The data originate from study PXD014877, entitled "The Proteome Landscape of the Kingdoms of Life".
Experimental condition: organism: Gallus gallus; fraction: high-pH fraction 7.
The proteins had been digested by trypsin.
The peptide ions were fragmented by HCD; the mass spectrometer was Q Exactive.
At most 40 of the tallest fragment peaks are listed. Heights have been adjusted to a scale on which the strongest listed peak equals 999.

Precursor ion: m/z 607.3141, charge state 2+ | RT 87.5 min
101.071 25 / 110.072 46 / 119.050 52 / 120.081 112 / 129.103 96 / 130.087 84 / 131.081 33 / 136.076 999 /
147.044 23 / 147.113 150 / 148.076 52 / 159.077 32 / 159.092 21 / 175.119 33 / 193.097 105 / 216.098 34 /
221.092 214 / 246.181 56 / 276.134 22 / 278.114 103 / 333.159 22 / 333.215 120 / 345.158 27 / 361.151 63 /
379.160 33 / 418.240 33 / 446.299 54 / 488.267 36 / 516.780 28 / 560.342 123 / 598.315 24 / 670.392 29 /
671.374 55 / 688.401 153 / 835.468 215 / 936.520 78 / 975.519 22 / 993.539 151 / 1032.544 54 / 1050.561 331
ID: YGGTFQNLSVK
Reliability: 99%
Calculated monoisotopic mass: 1212.6139 Da; Mass error: -0.2 ppm; Explained intensity: 92%; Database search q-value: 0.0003; Measured neutral mass: 1212.614 Da
Peaks accounted for: Imm-Q at 101.071; Imm-F at 120.081; y1-H2O at 129.103; y1-NH3 at 130.087; internal GT-CO at 131.081; Imm-Y at 136.076; y1 at 147.113; internal GT at 159.077; a2 at 193.097; internal GGT at 216.098; b2 at 221.092; y2 at 246.181; internal FQ at 276.134; b3 at 278.114; y3 at 333.215; b4-H2O at 361.151; b4 at 379.160; y7++ at 418.240; y4 at 446.299; y9-H2O++ at 488.267; y10-H2O++ at 516.780; y5 at 560.342; precursor-H2O++ at 598.315; y6-H2O at 670.392; y6-NH3 at 671.374; y6 at 688.401; y7 at 835.468; y8 at 936.520; y9 at 993.539; y10-H2O at 1032.544; y10 at 1050.561